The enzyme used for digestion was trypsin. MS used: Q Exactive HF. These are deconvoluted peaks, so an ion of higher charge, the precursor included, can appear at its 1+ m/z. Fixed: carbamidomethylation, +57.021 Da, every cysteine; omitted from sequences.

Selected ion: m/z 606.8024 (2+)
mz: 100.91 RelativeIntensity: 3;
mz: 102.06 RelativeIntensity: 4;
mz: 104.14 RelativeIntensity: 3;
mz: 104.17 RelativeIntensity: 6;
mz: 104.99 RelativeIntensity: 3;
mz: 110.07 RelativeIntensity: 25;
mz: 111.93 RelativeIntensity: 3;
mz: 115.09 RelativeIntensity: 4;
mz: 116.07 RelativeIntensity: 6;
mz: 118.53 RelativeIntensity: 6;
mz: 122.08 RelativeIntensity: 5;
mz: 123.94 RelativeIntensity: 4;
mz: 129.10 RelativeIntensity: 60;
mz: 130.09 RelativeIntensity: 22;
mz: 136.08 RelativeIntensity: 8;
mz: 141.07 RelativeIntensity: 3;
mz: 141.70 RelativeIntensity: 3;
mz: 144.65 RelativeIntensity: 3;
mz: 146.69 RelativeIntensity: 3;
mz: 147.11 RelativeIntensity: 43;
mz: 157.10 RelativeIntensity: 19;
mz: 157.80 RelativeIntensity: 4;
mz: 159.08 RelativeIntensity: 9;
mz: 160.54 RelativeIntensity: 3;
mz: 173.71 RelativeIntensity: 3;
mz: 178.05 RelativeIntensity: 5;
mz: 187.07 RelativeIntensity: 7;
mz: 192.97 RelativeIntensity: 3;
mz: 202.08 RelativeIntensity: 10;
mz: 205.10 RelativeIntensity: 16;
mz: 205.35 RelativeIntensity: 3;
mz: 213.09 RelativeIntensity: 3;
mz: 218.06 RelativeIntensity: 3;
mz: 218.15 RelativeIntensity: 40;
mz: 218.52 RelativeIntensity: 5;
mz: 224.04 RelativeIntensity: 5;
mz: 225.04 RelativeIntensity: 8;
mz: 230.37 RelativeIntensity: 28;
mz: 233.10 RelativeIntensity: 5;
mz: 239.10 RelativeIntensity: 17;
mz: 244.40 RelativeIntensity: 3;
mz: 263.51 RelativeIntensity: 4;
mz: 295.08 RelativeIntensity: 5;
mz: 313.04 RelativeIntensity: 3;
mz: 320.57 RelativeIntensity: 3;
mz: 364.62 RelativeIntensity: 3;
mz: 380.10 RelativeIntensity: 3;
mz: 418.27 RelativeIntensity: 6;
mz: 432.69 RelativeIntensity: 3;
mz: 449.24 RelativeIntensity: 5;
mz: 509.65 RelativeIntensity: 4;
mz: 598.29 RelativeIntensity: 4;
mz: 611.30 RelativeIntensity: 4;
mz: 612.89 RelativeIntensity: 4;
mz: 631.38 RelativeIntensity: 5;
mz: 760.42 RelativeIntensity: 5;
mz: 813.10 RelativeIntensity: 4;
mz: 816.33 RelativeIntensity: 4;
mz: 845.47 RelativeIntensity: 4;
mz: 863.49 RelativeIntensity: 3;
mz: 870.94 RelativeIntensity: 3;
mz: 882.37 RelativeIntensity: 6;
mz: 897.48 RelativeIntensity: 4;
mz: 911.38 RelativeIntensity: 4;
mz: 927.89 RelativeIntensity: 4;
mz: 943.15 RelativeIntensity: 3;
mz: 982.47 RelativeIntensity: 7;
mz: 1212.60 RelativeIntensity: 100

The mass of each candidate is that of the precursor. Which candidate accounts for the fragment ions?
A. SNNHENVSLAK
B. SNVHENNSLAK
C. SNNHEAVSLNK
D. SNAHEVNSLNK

A fits best. Looking at matched b and y ions, we get 9 for A, 5 for B, 6 for C and 2 for D.

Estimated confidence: 0.99
Fragment matches: 147.11 -> y1 | 218.15 -> y2 | 418.27 -> y4 | 631.38 -> y6 | 760.42 -> y7 | 897.48 -> y8 | 449.24 -> y8²⁺ | 202.08 -> b2 | 882.37 -> b8 | 129.10 -> y1-H2O | 130.09 -> y1-NH3 | 432.69 -> b8-H2O²⁺ | 598.29 -> parent-NH3²⁺ | 1212.60 -> parent | 102.06 -> imm. E | 110.07 -> imm. H